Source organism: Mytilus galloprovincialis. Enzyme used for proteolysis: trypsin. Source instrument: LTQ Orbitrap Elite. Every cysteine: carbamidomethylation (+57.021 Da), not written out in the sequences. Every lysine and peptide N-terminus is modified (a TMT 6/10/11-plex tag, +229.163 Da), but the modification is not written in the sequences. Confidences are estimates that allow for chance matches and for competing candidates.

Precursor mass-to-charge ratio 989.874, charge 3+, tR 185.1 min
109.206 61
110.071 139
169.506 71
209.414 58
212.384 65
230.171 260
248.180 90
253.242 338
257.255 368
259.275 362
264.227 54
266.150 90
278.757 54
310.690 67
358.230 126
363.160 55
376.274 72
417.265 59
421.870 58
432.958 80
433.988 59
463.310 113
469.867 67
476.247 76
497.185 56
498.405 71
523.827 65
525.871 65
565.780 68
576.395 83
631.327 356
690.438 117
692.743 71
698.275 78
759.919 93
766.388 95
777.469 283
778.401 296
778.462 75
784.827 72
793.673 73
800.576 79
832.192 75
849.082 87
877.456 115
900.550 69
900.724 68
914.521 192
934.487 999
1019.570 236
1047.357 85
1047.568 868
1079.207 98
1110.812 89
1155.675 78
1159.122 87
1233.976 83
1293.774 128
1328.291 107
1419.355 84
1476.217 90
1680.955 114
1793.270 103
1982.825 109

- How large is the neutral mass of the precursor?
  2966.600 Da, i.e. (m/z − 1.00728) × 3.

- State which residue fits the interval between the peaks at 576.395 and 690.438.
  That is a gap of 114.043, so it matches asparagine (N) (residue mass 114.043).

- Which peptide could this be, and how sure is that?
  QTGDFVGLPPAWNSLLQHSNISK
Estimated confidence: 99%

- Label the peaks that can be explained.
  110.071	Imm-H
230.171	cleaved tag
266.150	PPA internal
358.230	b1
376.274	y1
463.310	y2
576.395	y3
631.327	b4
690.438	y4
777.469	y5
778.401	b5
877.456	b6
914.521	y6
934.487	b7
1019.570	a8
1047.568	b8
1155.675	y8

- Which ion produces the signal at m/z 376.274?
  m/z 376.274 is y1: the last residue (K), charge 1+.

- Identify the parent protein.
  non-specific serine/threonine protein kinase (MGAL_10B094102, A0A8B6HFZ0), residues 39 to 61.